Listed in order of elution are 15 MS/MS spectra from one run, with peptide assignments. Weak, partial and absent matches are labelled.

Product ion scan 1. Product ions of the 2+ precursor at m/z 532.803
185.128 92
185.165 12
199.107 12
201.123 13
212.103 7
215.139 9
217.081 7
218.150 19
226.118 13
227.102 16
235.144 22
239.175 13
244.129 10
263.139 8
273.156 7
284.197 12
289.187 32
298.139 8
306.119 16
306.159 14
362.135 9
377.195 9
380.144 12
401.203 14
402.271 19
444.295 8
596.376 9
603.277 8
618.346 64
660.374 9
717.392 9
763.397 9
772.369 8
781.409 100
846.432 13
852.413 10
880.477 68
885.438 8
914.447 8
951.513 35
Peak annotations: 218.15 y2, 289.19 y3, 402.27 y4, 618.35 y6, 781.41 y7, 880.48 y8, 951.51 y9, 185.13 b2, 284.20 b3, 201.12 y2-NH3, 763.40 y7-H2O, 217.08 int. SE, 235.14 int. VY-CO, 263.14 int. VY, 362.14 int. YSE-H2O, 380.14 int. YSE, 401.20 int. SEIA
Candidate: LAVYSEIAAK
Assignment confidence: almost certain
Next best: -
Theoretical neutral mass: 1063.5914 Da | Intensity explained: 70% | Bonds covered: 7 of 9 | Protein: DUF1318 domain-containing protein (CT1722, Q8KBR2) | Protein positions: 74-83 | Stretches of unproven order: S5-E6, A9-K10

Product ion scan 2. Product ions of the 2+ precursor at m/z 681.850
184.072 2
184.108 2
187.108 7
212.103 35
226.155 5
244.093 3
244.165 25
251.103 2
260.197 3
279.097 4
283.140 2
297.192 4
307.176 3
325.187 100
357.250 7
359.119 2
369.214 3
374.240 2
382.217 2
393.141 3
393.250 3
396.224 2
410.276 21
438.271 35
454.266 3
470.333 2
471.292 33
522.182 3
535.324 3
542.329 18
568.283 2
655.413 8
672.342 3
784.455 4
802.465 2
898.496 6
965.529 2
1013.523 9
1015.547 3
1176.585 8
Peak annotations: 260.20 y2, 374.24 y3, 471.29 y4, 542.33 y5, 655.41 y6, 784.46 y7, 898.50 y8, 1013.52 y9, 1176.59 y10, 187.11 b2, 454.27 y4-NH3, 283.14 int. APN, 325.19 int. PNL, 359.12 int. DNE, 393.14 int. YDN, 396.22 int. IAPN, 522.18 int. YDNE
Candidate: SVYDNEIAPNLK
Assignment confidence: almost certain
Next best: -
Theoretical neutral mass: 1361.6827 Da | Intensity explained: 55% | Bonds covered: 9 of 11 | Protein: Ketol-acid reductoisomerase (NADP(+)) (ilvC, Q8KER7) | Protein positions: 87-98 | Stretches of unproven order: S1-V2, L11-K12

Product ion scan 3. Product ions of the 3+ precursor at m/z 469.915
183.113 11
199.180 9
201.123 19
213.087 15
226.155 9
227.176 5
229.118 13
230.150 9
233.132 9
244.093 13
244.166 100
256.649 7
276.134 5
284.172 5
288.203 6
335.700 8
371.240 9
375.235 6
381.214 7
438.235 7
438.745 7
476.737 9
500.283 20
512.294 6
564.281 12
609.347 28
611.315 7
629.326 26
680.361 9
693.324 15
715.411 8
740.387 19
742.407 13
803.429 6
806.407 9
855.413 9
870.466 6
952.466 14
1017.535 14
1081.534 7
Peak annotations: 288.20 y2, 564.28 y4, 693.32 y5, 806.41 y6, 1081.53 y8, 715.41 b6, 371.24 y3-CH4SO, 500.28 y4-CH4SO, 629.33 y5-CH4SO, 742.41 y6-CH4SO, 870.47 y7-CH4SO, 1017.54 y8-CH4SO
Candidate: PTKFQLEEM[+15.9949]LR
Assignment confidence: highly likely
Next best: -
Theoretical neutral mass: 1406.7228 Da | Intensity explained: 28% | Bonds covered: 5 of 10 | Protein: Small ribosomal subunit protein uS2 (rpsB, Q8KBK6) | Protein positions: 2-12 | Stretches of unproven order: P1-K3, F4-Q5, E8-M9, L10-R11

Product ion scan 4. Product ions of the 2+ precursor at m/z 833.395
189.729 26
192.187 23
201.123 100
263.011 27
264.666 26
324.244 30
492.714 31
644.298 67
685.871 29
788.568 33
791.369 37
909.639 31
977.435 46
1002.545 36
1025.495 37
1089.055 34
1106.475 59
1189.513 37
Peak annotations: 644.30 y6, 791.37 y7, 977.44 y9, 1106.48 y10, 201.12 b2, 1189.51 y11-CH4SO
Candidate: SLVLM[+15.9949]EGEFPGDEAR
Assignment confidence: highly likely
Next best: -
Theoretical neutral mass: 1664.7716 Da | Intensity explained: 49% | Bonds covered: 5 of 14 | Protein: Iron-sulfur cluster-binding protein (CT2146, Q8KAL0) | Protein positions: 370-384 | Stretches of unproven order: S1-L2, V3-M5, G7-E8, P10-R15

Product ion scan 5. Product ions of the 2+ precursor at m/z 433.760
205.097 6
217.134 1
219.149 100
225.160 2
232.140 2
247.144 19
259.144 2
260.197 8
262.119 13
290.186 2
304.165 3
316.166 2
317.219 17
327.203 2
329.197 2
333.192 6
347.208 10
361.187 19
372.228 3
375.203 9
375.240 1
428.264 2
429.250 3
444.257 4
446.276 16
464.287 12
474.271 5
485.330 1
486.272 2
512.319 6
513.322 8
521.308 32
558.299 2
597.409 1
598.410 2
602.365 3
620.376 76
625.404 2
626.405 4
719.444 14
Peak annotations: 260.20 y2, 317.22 y3, 464.29 y4, 521.31 y5, 620.38 y6, 719.44 y7, 247.14 b2, 446.28 y4-H2O, 219.15 a2, 205.10 int. GF, 262.12 int. GFG, 304.17 int. VGF, 361.19 int. VGFG, 375.20 int. GFGI
Candidate: FVVGFGIK
Assignment confidence: almost certain
Next best: -
Theoretical neutral mass: 865.5062 Da | Intensity explained: 81% | Bonds covered: 6 of 7 | Protein: Tryptophan synthase alpha chain (trpA, Q8KEZ7) | Protein positions: 214-221 | Stretches of unproven order: I7-K8
Looks chimeric with: RLIEIINPTAR (3+), giving 444.26 y4, 512.32 b4, 558.30 y5, 625.40 b5

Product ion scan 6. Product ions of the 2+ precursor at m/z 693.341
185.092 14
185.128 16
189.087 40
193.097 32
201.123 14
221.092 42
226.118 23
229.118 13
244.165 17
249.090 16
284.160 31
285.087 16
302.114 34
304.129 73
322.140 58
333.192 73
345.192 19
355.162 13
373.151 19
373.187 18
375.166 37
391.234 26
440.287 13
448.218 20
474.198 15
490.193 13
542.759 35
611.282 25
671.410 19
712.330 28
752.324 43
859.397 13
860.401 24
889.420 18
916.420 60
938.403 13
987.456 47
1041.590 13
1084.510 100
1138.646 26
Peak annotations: 333.19 y2, 448.22 y3, 611.28 y4, 712.33 y5, 859.40 y6, 916.42 y7, 987.46 y8, 1084.51 y9, 542.76 y9^2, 189.09 b2, 284.16 b3-H2O, 201.12 int. SL, 226.12 int. PAG, 302.11 int. DW, 373.19 int. PAGF
Candidate: TSLPAGFTYDWK
Assignment confidence: almost certain
Next best: -
Theoretical neutral mass: 1384.6663 Da | Intensity explained: 48% | Bonds covered: 9 of 11 | Protein: Multidrug resistance protein, AcrB/AcrD family (CT1287, Q8KCX0) | Protein positions: 852-863 | Stretches of unproven order: T1-S2, W11-K12

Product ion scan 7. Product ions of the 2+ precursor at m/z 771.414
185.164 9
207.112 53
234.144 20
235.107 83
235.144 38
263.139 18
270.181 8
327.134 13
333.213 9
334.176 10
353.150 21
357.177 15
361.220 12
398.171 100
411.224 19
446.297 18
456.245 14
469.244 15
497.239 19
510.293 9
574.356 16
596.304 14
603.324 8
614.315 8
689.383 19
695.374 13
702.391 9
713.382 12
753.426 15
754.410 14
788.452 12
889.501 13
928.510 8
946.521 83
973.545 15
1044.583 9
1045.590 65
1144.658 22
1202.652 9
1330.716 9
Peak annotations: 234.14 y2, 333.21 y3, 446.30 y4, 574.36 y5, 689.38 y6, 788.45 y7, 889.50 y8, 946.52 y9, 1045.59 y10, 1144.66 y11, 235.11 b2, 398.17 b3, 497.24 b4, 596.30 b5, 928.51 y9-H2O, 207.11 a2, 469.24 a4, 235.14 int. YV-CO, 263.14 int. YV, 327.13 int. YY, 357.18 int. DQL, 456.25 int. VDQL
Candidate: AYYVVGTVDQLVSK
Assignment confidence: almost certain
Next best: -
Theoretical neutral mass: 1540.8137 Da | Intensity explained: 76% | Bonds covered: 11 of 13 | Protein: Lipoprotein (CT1178, Q8KD76) | Protein positions: 178-191 | Stretches of unproven order: A1-Y2, S13-K14

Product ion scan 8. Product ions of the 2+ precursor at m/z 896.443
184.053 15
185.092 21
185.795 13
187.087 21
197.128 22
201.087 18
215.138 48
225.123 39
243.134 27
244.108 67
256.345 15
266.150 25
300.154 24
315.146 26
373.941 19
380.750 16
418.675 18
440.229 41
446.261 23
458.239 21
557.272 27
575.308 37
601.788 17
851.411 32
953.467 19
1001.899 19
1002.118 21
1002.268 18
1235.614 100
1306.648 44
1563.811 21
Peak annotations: 446.26 y4, 575.31 y5, 851.41 y7, 1235.61 y11, 1306.65 y12, 243.13 b2, 300.15 b3, 557.27 b5, 225.12 b2-H2O, 215.14 a2, 185.09 int. PS, 244.11 int. GW, 315.15 int. GWA
Candidate: ELGWAPSVTFEEGLEK
Assignment confidence: highly likely
Next best: -
Theoretical neutral mass: 1790.8727 Da | Intensity explained: 59% | Bonds covered: 7 of 15 | Protein: dTDP-glucose 4,6-dehydratase (rfbB, Q8KFL8) | Protein positions: 303-318 | Stretches of unproven order: E1-L2, P6-T9, F10-E11, G13-K16

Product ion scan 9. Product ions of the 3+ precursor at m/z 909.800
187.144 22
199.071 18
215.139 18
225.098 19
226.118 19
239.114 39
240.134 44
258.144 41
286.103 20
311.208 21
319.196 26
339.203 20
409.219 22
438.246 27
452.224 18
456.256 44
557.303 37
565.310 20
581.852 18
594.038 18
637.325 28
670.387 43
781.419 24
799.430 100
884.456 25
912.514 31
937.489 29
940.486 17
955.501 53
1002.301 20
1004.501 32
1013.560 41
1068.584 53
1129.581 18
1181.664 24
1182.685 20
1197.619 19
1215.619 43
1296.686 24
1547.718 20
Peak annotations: 319.20 y3, 456.26 y4, 557.30 y5, 670.39 y6, 799.43 y7, 912.51 y8, 1013.56 y9, 1215.62 y11, 258.14 b3, 884.46 b9, 955.50 b10, 1068.58 b11, 1181.66 b12, 1296.69 b13, 438.25 y4-H2O, 781.42 y7-H2O, 1197.62 y11-H2O, 240.13 b3-H2O, 339.20 b4-H2O, 937.49 b10-H2O, 187.14 int. TI-CO, 215.14 int. TI, 225.10 int. HS, 239.11 int. TH, 409.22 int. HSAI
Candidate: LGSVFGVHSAIIDSESDTIELTHTAK
Assignment confidence: almost certain
Next best: -
Theoretical neutral mass: 2726.3763 Da | Intensity explained: 74% | Bonds covered: 14 of 25 | Protein: 4-hydroxy-tetrahydrodipicolinate reductase (dapB, Q8KBD8) | Protein positions: 185-210 | Stretches of unproven order: L1-S3, V4-S9, S14-E15, S16-D17, T24-K26

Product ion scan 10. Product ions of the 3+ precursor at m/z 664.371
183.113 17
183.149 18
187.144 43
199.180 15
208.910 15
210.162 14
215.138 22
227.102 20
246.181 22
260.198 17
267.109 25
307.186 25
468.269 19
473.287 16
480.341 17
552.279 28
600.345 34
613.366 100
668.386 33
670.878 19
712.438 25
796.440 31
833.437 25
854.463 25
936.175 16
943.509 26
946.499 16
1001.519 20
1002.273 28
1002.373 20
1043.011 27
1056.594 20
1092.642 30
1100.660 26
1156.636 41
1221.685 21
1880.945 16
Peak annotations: 613.37 y5, 307.19 y5^2, 712.44 y6, 946.50 y8, 1156.64 y10, 854.46 y15^2, 1092.64 y10-CH4SO, 1221.69 y11-CH4SO
Candidate: VALATIHEPLSM[+15.9949]VPELVR
Assignment confidence: highly likely
Next best: -
Theoretical neutral mass: 1990.0921 Da | Intensity explained: 30% | Bonds covered: 5 of 17 | Protein: Pyridoxal phosphate biosynthetic protein PdxA (pdxA, Q8KEU1) | Protein positions: 162-179 | Stretches of unproven order: V1-L3, A4-E8, P9-L10, S11-M12, P14-R18

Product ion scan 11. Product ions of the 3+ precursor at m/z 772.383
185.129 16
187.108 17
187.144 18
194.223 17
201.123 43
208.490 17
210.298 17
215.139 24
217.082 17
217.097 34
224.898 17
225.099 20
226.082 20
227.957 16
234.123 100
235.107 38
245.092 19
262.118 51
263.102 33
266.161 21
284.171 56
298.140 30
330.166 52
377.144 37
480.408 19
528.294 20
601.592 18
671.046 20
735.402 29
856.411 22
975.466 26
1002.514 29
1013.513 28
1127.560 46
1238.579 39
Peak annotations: 284.17 y2, 528.29 y4, 1013.51 y8, 1127.56 y9, 262.12 b2, 377.14 b3, 266.16 y2-H2O, 1238.58 y10-NH3, 245.09 b2-NH3, 234.12 a2, 330.17 int. SIE
Candidate: NFDLSIELQQNELQDMIHK
Assignment confidence: highly likely
Next best: -
Theoretical neutral mass: 2314.1263 Da | Intensity explained: 46% | Bonds covered: 6 of 18 | Protein: Beta sliding clamp (dnaN, Q8KGG7) | Protein positions: 126-144 | Stretches of unproven order: N1-F2, L4-Q10, E12-D15, M16-I17, H18-K19

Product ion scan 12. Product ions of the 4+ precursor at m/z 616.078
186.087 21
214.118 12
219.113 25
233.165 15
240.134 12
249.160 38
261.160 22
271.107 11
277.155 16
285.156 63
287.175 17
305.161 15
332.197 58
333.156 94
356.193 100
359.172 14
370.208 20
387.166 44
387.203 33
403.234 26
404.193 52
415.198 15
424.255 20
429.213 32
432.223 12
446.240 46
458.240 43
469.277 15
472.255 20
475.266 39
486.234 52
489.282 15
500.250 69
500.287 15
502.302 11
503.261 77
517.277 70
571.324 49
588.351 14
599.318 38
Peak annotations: 277.16 b2, 249.16 a2
Candidate: LYYLEAKPEISDFEFDKLLK
Assignment confidence: about even
Next best: -

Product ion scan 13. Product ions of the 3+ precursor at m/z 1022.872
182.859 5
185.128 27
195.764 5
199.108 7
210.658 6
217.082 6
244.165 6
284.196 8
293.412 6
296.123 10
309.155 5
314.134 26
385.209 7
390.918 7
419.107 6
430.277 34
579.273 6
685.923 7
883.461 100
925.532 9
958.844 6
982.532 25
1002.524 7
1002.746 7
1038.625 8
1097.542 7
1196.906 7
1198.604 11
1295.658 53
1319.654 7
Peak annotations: 430.28 y4, 883.46 y9, 982.53 y10, 1198.60 y12, 1295.66 y13, 185.13 b2, 284.20 b3, 925.53 b9, 1038.63 b10, 199.11 int. PT, 217.08 int. DT, 296.12 int. PTD-H2O, 314.13 int. PTD, 385.21 int. AVVD
Candidate: IAVVDELKGILFEDTQPTDVPSGPDGVVR
Assignment confidence: highly likely
Next best: -
Theoretical neutral mass: 3065.5921 Da | Intensity explained: 77% | Bonds covered: 9 of 28 | Protein: Glucokinase, putative (CT2007, Q8KAZ1) | Protein positions: 17-45 | Stretches of unproven order: I1-A2, V4-G9, L11-Q16, T18-D19, P21-D25, G26-R29

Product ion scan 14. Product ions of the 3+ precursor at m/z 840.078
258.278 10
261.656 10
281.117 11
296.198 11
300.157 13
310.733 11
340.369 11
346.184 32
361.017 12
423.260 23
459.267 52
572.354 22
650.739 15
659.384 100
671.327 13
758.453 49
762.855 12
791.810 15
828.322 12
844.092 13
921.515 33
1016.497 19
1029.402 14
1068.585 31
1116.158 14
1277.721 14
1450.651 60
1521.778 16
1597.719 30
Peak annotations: 346.18 y3, 459.27 y4, 572.35 y5, 659.38 y6, 758.45 y7, 921.52 y8, 1068.59 y9, 423.26 b4, 1450.65 b13, 1597.72 b14, 296.20 a3, 300.16 int. VAE
Candidate: [-17.0265]-QVIVAEM[+15.9949]LDHDAEFYVSIIGNR
Assignment confidence: highly likely
Next best: -
Theoretical neutral mass: 2517.2210 Da | Intensity explained: 67% | Bonds covered: 8 of 21 | Protein: Citrate lyase, subunit1 (CT1089, Q8KDG1) | Protein positions: 92-113 | Stretches of unproven order: Q1-V4, A5-E13, G20-R22

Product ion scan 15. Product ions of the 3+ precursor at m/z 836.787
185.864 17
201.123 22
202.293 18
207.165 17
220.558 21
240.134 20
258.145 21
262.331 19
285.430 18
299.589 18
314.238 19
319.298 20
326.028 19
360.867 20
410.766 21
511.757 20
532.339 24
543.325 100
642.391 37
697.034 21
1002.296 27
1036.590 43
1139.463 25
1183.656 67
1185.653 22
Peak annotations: 543.33 y5, 642.39 y6, 1036.59 y10, 1183.66 y11, 258.15 b3, 240.13 b3-H2O, 201.12 int. IS
Candidate: GISIDLDQLEQLFGSHIVPISAR
Assignment confidence: about even
Next best: -

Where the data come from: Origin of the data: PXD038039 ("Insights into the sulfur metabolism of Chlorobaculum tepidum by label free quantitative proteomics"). The biological material was derived from Chlorobaculum tepidum TLS. The sample: material: whole cell lysate; time: 40 hours post incubation. Digestion of the proteins employed trypsin. Fragment ions were generated by HCD.